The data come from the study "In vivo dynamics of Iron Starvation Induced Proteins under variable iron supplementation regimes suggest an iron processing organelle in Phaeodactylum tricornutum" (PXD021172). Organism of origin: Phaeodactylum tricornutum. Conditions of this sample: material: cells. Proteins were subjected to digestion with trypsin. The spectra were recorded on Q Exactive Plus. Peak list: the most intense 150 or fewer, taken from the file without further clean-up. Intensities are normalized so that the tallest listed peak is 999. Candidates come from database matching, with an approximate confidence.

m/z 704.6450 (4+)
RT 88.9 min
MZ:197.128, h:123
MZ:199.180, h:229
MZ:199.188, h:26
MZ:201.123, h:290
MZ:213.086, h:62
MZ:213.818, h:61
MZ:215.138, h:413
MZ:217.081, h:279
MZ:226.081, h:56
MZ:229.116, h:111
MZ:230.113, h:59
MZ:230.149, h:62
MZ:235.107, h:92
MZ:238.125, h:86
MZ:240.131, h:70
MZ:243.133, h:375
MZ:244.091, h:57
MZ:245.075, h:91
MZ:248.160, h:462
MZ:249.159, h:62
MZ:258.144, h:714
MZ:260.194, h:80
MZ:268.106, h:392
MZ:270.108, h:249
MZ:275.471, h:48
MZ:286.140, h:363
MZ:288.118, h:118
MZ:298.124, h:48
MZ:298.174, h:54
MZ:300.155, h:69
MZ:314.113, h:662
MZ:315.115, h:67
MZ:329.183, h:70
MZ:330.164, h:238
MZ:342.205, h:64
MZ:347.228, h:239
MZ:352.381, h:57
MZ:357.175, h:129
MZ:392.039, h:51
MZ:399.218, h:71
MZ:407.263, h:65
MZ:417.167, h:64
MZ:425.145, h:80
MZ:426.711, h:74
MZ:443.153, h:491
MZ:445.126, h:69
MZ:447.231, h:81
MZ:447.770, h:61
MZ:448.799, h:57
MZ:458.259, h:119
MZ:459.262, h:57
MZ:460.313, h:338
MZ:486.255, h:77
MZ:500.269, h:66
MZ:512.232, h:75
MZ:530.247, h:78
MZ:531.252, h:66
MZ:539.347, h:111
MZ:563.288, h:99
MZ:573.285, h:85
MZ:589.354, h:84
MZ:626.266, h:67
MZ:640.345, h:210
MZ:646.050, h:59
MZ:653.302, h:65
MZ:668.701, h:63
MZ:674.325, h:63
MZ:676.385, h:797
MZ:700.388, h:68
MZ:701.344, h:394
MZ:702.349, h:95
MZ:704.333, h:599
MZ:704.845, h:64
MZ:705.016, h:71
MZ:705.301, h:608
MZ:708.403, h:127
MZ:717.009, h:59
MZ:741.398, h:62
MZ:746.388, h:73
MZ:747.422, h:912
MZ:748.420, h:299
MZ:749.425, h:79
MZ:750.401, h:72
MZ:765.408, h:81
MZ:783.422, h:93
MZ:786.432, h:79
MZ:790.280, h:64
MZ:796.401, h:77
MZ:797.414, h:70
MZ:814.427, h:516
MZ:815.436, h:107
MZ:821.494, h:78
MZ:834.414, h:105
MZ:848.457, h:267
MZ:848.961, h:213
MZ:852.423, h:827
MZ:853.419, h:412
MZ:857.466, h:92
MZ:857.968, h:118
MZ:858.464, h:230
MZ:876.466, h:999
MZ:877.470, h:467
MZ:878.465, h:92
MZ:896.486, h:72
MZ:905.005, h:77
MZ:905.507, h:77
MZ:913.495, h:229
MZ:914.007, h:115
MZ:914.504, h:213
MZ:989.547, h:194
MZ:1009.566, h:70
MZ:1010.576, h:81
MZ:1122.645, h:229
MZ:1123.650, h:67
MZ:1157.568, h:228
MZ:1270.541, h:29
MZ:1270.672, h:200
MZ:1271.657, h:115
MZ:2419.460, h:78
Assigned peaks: 197.128 (int TL-H2O), 201.123 (int VT), 215.138 (int TL), 217.081 (b2), 229.116 (int ID), 230.149 (y2-H2O), 240.131 (int EK-H2O), 243.133 (int LE), 244.091 (int DQ), 245.075 (int ED), 248.160 (y2), 258.144 (int EK), 270.108 (int EAS-H2O), 288.118 (int EAS), 330.164 (int SEL), 347.228 (y3), 357.175 (int IDQ), 458.259 (b4), 459.262 (b4 13C), 460.313 (y4), 486.255 (int EKID), 573.285 (b5), 589.354 (y5), 676.385 (y6), 700.388 (precursor-NH3⁴⁺), 701.344 (b6), 702.349 (b6 13C), 741.398 (b13-H2O²⁺), 747.422 (y7), 748.420 (y7 13C), 749.425 (y7 13C2), 750.401 (b13²⁺), 786.432 (a7), 814.427 (b7), 815.436 (b7 13C), 848.457 (b15-H2O²⁺), 848.961 (b15-H2O²⁺ 13C), 857.466 (b15²⁺), 857.968 (b15²⁺ 13C), 858.464 (b15²⁺ 13C2), 876.466 (y8), 877.470 (y8 13C), 905.005 (b16-H2O²⁺), 905.507 (b16-H2O²⁺ 13C), 913.495 (b8), 914.504 (b8 13C), 989.547 (y9), 1157.568 (b10)
Likeliest peptide: SEKIDQIVEDLKTLTLLEASELVTK
Certainty: secure
PTMs: none | Formula: C124H215N29O44 | Calculated mass: 2814.5478 Da | Mass error: +1.1 ppm | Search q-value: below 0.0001 | Protein: Large ribosomal subunit protein bL12c (rpl12, A0T0C0) | Protein positions: 2-26